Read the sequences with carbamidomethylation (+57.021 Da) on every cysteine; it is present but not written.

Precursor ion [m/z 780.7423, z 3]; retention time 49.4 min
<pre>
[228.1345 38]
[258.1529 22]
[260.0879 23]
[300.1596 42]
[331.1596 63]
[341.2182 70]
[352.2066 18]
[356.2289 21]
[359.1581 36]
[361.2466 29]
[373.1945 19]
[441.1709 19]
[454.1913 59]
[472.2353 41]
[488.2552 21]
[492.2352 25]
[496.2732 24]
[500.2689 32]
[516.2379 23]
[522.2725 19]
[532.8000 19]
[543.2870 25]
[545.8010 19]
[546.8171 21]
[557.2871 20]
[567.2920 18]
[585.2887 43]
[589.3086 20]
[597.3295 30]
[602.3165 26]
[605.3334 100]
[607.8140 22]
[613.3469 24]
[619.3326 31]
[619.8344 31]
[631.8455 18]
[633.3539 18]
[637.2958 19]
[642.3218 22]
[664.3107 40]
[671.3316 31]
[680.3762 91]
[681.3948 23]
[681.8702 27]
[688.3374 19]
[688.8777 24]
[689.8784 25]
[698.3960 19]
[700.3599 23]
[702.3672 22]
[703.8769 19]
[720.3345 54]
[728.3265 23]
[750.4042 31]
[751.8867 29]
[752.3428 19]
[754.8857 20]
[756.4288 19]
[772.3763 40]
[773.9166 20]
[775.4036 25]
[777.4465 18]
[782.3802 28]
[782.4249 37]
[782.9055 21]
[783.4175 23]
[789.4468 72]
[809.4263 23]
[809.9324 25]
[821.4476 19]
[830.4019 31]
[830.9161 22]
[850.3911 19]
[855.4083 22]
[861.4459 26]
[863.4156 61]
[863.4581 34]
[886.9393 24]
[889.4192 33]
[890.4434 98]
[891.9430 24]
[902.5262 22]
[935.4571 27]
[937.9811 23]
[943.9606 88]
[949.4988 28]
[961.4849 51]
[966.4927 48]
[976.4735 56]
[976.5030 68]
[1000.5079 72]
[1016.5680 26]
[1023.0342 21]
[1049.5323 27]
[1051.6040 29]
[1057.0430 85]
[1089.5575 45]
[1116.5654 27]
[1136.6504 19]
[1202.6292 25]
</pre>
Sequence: NLLLNIASHNFAAAGLDLDTEK (very strong)
Mass error: -3.0 ppm
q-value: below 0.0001
Measured neutral mass: 2339.205 Da
Peak annotations:
y8	890.4434
y18 2+	943.9606
y20 2+	1057.0430
y19 2+	1000.5079
b3	341.2182
y6	720.3345
y9	961.4849
y9-H2O 2+	472.2353
b2	228.1345
b11 2+ iso1	619.8344
b11 2+	619.3326
y16 2+	830.4019
y18-NH3 2+	935.4571
b13-NH3 2+	681.8702
y4	492.2352
y11-H2O 2+	543.2870
y17 2+	886.9393
b10 2+	545.8010

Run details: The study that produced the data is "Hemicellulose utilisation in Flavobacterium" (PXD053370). Taxon: Flavobacterium sp. F52. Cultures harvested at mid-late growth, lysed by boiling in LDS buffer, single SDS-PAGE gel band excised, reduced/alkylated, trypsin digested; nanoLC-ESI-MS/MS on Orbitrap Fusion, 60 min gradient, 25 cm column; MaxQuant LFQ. Experimental condition: strain: DSM2064 (UW101); material: whole cells; medium: minimal A medium with xyloglucan. Enzyme used for proteolysis: trypsin. Acquired on Orbitrap Fusion.